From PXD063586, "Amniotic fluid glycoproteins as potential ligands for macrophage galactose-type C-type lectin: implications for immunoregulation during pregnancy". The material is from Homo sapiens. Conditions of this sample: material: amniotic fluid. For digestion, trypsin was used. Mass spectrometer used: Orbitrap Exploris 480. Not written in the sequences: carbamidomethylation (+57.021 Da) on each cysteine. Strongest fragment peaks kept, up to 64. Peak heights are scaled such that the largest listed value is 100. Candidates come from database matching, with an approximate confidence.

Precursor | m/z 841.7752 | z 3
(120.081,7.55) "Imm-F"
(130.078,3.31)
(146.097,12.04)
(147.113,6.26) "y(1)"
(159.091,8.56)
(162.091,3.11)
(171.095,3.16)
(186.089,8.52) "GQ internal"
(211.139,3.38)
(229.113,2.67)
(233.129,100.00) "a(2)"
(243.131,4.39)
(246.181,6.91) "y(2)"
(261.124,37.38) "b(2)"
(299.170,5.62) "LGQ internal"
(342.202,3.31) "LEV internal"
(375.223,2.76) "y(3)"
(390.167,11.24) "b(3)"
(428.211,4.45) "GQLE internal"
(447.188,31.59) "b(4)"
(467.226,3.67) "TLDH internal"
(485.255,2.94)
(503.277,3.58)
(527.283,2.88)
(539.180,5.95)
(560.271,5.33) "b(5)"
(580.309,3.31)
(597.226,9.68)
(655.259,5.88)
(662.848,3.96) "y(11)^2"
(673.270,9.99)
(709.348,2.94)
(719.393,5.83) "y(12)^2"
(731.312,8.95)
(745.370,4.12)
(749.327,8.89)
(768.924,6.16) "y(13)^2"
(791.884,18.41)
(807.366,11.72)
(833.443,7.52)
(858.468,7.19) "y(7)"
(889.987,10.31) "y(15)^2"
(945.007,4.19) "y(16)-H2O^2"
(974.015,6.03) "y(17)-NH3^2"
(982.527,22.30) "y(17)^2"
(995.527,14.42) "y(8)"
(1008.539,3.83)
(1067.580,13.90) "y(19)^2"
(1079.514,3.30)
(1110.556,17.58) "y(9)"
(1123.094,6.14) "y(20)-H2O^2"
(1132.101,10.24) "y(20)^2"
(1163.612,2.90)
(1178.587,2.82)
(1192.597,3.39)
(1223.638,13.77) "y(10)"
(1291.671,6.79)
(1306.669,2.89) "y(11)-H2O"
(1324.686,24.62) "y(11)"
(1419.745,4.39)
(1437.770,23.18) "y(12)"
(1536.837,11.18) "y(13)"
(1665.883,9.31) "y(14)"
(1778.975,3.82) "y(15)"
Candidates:
  [+26.0157]-SFEGLGQLEVLTLDHNQLQEVK: 80%
  another sequence or form: 20%